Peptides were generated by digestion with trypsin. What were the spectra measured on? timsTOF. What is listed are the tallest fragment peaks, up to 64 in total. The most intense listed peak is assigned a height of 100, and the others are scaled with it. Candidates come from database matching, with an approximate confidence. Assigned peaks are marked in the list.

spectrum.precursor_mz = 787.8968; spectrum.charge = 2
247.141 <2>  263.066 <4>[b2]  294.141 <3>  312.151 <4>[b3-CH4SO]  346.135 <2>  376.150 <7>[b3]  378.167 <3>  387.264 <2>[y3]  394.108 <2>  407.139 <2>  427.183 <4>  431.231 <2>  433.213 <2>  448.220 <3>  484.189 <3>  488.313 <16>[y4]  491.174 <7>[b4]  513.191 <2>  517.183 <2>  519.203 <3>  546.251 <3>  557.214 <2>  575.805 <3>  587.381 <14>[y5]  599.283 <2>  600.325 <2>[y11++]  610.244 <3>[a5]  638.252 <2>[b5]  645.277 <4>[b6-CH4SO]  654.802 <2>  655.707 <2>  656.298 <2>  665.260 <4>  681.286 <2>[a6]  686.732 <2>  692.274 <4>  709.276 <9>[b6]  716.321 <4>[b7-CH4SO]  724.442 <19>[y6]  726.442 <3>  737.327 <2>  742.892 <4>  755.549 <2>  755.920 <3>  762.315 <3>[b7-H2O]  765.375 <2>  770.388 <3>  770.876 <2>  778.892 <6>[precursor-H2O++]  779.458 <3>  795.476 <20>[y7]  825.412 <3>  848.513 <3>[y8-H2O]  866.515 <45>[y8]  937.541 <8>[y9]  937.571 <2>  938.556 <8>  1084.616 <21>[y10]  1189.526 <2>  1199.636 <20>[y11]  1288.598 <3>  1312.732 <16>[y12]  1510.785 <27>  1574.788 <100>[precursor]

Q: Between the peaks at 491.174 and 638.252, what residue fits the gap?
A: With a residue mass of 147.068, phenylalanine (F) matches the gap of 147.078.

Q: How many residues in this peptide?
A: Peptide length = 14 residues.

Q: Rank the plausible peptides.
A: M(ox)DLDFAAAHVTVLR, 99%

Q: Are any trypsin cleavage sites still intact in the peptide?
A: No, none.

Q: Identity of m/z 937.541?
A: m/z 937.541 = y9; the last 9 residues (AAAHVTVLR), charge 1+.

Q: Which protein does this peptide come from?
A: Leucine rich repeat containing 47 (LRRC47, A0AAA9TA93), residues 640 to 653.

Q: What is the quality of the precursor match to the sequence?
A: m/z calculated: 787.9034. Resulting error: -8.4 ppm.